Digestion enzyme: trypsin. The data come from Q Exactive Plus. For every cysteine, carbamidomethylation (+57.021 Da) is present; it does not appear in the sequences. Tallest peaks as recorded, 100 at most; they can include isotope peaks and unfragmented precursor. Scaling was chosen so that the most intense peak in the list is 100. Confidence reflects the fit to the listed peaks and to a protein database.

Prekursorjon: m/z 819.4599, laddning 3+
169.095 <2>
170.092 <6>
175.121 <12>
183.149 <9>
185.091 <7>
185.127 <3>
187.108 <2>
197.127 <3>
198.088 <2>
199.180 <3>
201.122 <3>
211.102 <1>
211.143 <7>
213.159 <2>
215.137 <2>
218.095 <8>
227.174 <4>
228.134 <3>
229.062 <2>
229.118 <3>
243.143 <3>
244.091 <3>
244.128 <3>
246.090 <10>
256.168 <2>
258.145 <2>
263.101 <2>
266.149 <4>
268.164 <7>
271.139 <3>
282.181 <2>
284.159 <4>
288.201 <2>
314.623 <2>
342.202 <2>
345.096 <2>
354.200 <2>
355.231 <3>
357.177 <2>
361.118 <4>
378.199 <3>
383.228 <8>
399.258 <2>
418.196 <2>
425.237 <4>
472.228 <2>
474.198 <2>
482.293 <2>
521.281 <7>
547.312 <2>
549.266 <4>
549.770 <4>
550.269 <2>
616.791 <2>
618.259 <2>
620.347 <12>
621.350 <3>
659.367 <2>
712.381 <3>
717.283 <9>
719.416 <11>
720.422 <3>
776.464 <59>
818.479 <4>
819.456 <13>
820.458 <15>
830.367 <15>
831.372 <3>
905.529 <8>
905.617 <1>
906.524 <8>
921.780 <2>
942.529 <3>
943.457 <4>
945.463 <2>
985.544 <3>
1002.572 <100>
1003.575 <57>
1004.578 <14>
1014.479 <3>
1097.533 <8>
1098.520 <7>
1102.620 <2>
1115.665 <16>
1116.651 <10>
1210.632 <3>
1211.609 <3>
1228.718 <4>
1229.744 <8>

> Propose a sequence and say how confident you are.
NMDLQDIIATLILPSVVVFAAGR [99%]

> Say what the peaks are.
ion	m/z
internal SV-H2O	169.095
y1	175.121
internal LP-CO	183.149
internal PS	185.091
internal IA	185.127
internal SV	187.108
internal TL-H2O	197.127
internal II-CO	199.180
internal DL-CO	201.122
internal LP	211.143
internal TL	215.137
a2	218.095
internal II	227.174
b2-NH3	229.062
internal DL	229.118
internal QD	244.091
b2	246.090
internal PSV-H2O	266.149
internal PSV	284.159
internal DII	342.202
internal DLQ	357.177
b3	361.118
internal PSVV	383.228
internal IIAT	399.258
b4	474.198
internal PSVVV	482.293
y5	521.281
y6	620.347
y6 iso1	621.350
b6	717.283
y7	719.416
y7 iso1	720.422
precursor+++	819.456
b7	830.367
b7 iso1	831.372
y9	905.529
y9 iso1	906.524
b8	943.457
y10-NH3	985.544
y10	1002.572
y10 iso1	1003.575
y10 iso2	1004.578
b9	1014.479
b10-H2O	1097.533
b10-NH3	1098.520
y11	1115.665
b11-H2O	1210.632
b11-NH3	1211.609
y12	1228.718